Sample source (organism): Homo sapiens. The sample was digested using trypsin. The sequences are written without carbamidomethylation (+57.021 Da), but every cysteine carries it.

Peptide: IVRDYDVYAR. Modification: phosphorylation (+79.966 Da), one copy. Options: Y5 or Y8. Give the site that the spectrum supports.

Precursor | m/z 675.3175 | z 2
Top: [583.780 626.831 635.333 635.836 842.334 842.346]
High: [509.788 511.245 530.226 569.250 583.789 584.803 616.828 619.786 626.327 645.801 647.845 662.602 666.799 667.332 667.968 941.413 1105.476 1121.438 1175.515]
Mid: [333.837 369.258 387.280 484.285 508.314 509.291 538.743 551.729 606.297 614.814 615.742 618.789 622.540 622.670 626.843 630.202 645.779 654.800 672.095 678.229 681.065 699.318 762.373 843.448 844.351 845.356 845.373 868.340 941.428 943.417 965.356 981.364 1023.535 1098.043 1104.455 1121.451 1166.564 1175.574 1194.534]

The observation of b6 at 842.346 and b7 at 941.413 is consistent with Y5 and inconsistent with Y8. The site is Y5, that is, IVRDY(+79.97)DVYAR.

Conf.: almost certain, 99%
Assigned peaks: y7 = 981.364 | y8^2 +R = 569.250 | b3 +IVR = 369.258 | b4 +D = 484.285 | b6 +Y(+79.97)D = 842.346 | b7 +V = 941.413 | b8 +Y = 1104.455 | b9 +A = 1175.515 | y5-17 = 606.297 | precursor-98^2 = 626.327 | precursor-17^2 = 666.799